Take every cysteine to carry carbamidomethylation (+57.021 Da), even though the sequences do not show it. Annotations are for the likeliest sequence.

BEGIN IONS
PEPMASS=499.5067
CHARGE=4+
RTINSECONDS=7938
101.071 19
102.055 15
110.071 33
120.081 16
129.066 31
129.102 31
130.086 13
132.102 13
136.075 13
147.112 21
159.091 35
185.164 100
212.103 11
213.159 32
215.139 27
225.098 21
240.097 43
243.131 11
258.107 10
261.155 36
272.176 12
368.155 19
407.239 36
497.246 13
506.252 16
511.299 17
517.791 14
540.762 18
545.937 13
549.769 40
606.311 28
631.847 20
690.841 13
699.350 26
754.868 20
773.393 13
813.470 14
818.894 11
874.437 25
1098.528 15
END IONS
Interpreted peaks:
y1+ +K 147.112
y2+ +N 261.155
y4+ +HI 511.299
y6+ +FD 773.393
y7+ +T 874.437
y8++ +H 506.252
y9+ +S 1098.528
y9++ 549.769
y10++ +I 606.311
y11++ +W 699.350
b2+ +VL 213.159
y1-H2O+ 129.102
y1-NH3+ 130.086
y8-H2O++ 497.246
y9-H2O++ 540.762
y11-NH3++ 690.841
y12-NH3++ 754.868
y13-NH3++ 818.894
a2+ 185.164
internal-LE-CO 215.139
internal-SH 225.098
internal-EQ-H2O 240.097
internal-LE 243.131
internal-EQ 258.107
imm. Q 101.071
imm. E 102.055
imm. H 110.071
imm. F 120.081
imm. W 159.091
Shortlist: {"VLEQQWISHTFDHINK": "high"}
Theoretical neutral mass: 1994.0010 Da
Mass error: -1.7 ppm
Taxon: Homo sapiens
Precursor neutral mass: 1993.998 Da

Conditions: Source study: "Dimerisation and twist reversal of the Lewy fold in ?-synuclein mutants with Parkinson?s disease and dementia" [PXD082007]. Biological source: Homo sapiens. Sample conditions: material: brain; extract: sarkosyl-insoluble fraction; method: label-free LC-MS/MS, Q Exactive Plus. Protein digestion was performed with trypsin. Fragment ions were generated by HCD.